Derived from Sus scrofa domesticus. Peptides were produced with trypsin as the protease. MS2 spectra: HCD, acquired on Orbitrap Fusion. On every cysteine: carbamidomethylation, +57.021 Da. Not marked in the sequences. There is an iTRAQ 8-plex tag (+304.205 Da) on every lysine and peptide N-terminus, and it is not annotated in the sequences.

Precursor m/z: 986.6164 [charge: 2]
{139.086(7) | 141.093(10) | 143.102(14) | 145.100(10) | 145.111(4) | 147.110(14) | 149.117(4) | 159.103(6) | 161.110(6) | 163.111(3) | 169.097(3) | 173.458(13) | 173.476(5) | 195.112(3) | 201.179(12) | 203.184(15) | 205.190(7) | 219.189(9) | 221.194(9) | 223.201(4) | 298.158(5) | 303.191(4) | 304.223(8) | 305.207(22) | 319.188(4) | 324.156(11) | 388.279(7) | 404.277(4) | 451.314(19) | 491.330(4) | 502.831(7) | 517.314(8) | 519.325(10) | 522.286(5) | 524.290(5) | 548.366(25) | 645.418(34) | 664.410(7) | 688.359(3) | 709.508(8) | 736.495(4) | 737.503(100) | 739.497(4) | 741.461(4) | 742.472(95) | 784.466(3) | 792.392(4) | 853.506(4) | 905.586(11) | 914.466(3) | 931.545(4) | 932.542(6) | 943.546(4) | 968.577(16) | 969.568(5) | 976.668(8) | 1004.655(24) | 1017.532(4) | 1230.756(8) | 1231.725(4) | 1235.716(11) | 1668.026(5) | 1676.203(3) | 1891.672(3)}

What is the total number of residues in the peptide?
A total of 10 residues.

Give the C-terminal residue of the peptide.
K, lysine.

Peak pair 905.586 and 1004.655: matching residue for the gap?
They sit 99.069 apart, and that matches valine (V) (residue mass 99.068).

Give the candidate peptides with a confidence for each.
KPAVPEPPPK
Reliability: 99%

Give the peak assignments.
737.503 -> b1 | 742.472 -> y4 | 645.418 -> y3 | 548.366 -> y2 | 1004.655 -> b4 | 305.207 -> intact tag | 451.314 -> y1 | 968.577 -> y6 | 1235.716 -> y9 | 905.586 -> b3 | 1230.756 -> b6 | 709.508 -> a1 | 976.668 -> a4 | 664.410 -> b7++ | 853.506 -> y5-H2O | 195.112 -> int PP | 169.097 -> int PA

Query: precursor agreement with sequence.
Calculation gives m/z 986.6215, hence an error of -5.2 ppm.

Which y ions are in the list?
y1, y2, y3, y4, y6 and y9.

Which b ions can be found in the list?
b1, b3, b4, b6 and b7.